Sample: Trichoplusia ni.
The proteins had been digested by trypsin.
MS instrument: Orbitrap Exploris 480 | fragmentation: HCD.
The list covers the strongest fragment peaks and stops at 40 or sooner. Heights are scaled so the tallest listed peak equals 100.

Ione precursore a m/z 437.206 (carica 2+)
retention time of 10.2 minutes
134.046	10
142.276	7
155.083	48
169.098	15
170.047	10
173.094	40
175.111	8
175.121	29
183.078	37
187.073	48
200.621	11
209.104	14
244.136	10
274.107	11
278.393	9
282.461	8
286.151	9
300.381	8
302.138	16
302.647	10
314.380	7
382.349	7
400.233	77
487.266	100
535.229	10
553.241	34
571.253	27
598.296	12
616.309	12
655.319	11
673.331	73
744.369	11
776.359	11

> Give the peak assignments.
175.121: y1, 400.233: y3, 487.266: y4, 244.136: y4++, 616.309: y5, 673.331: y6, 744.369: y7, 286.151: y2-NH3, 598.296: y5-H2O, 655.319: y6-H2O, 183.078: b2-H2O, 173.094: a2, 187.073: internal GE, 274.107: internal GES

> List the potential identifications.
EAGESPQR
Estimated confidence: confident, 99%
Other candidates: none close